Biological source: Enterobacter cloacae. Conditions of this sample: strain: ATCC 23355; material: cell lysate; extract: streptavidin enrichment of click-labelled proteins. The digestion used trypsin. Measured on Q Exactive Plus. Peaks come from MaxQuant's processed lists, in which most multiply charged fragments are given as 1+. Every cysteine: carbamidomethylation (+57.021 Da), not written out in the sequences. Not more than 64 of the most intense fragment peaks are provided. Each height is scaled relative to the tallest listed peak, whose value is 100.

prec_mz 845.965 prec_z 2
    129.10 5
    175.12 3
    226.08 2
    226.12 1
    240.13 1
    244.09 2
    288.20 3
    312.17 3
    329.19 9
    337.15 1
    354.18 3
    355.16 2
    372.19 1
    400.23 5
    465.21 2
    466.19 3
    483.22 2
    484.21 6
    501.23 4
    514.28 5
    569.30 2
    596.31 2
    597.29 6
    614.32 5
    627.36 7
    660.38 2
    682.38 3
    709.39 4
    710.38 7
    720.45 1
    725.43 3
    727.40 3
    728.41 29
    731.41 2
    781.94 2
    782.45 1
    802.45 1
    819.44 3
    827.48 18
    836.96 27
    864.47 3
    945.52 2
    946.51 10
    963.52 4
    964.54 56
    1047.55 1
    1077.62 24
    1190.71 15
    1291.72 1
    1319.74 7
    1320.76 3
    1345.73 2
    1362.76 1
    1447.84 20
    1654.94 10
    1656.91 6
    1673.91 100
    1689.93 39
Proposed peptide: QDKELLHVTLNAPGR
Est. probability: 0.99
Calculated monoisotopic mass: 1689.9162 Da; Backbone bonds with an ion: 13 of 14; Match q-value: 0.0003; Organism: Enterobacter cloacae
Peak annotations:
y9+: 964.54
y7+: 728.41
prec-H2O++: 836.96
y10+: 1077.62
y13+: 1447.84
y8+: 827.48
y11+: 1190.71
b8-NH3+: 946.51
y3+: 329.19
y6+: 627.36
b6-NH3+: 710.38
y12+: 1319.74
b5-NH3+: 597.29
b4-NH3+: 484.21
y4+: 400.23
y5+: 514.28
b5+: 614.32
b6-H2O+: 709.39
b4+: 501.23
b8+: 963.52
y3-NH3+: 312.17
b3-H2O+: 354.18
y1+: 175.12
b6+: 727.40
b7+: 864.47
b4-H2O+: 483.22
b5-H2O+: 596.31
b2-H2O+: 226.08
b12-NH3+: 1345.73
y12++: 660.38
b3-NH3+: 355.16
b2+: 244.09
b8-H2O+: 945.52
y14++: 781.94
b11+: 1291.72
b3+: 372.19
int. APG: 226.12
b12+: 1362.76
b9-NH3+: 1047.55